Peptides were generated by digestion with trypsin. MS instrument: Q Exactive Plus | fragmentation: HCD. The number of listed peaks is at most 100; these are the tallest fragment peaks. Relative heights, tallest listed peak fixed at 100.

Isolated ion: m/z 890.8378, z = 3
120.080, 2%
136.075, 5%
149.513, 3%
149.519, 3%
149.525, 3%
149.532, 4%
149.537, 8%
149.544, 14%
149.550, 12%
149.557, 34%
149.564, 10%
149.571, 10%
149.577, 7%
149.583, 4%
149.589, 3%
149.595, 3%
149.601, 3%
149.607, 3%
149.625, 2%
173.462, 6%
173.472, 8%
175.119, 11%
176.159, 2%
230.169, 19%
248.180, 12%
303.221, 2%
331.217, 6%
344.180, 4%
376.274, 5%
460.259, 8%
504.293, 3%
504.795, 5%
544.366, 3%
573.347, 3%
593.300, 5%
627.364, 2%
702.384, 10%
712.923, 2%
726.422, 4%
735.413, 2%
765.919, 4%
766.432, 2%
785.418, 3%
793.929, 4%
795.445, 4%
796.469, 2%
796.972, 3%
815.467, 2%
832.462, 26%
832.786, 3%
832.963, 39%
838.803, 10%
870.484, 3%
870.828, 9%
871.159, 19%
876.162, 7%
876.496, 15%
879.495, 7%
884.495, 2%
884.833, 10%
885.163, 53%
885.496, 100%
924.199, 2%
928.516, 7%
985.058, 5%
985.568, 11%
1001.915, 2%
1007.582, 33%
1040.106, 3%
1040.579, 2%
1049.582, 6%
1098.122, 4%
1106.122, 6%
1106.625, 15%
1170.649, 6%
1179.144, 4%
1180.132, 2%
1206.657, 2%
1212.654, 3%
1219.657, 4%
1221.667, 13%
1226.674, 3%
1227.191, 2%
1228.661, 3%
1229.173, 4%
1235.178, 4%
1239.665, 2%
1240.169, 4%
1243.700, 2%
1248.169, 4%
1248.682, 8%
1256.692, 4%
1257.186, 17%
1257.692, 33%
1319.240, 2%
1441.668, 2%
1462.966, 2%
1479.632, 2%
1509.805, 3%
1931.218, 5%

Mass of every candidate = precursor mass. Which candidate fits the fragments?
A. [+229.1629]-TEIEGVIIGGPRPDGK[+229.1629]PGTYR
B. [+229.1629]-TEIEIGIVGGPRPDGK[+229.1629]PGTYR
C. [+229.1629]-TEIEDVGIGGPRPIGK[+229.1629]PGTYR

[+229.1629]-TEIEIGIVGGPRPDGK[+229.1629]PGTYR, option B. Count of matched b and y ions: 17 for A, 20 for B and 14 for C.

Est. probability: 0.99
Annotated peaks: 175.119 = y_1, 593.300 = y_5, 1007.582 = y_7, 504.293 = y_7++, 1219.657 = y_9, 793.929 = y_13++, 928.516 = y_16++, 985.058 = y_17++, 1049.582 = y_18++, 1106.122 = y_19++, 1170.649 = y_20++, 331.217 = b_1, 460.259 = b_2, 573.347 = b_3, 702.384 = b_4, 815.467 = b_5, 985.568 = b_7, 726.422 = b_12++, 832.462 = b_14++, 1248.682 = b_20++, 785.418 = y_13-NH3++, 1040.579 = y_18-H2O++, 766.432 = b_13-NH3++, 1240.169 = b_20-NH3++, 303.221 = a_1, 884.833 = p-H2O+++, 885.163 = p-NH3+++, 627.364 = internal PDGK[+229.1629], 136.075 = Y immonium, 230.169 = intact tag, 832.963 = b_14++ iso1, 885.496 = p-NH3+++ iso1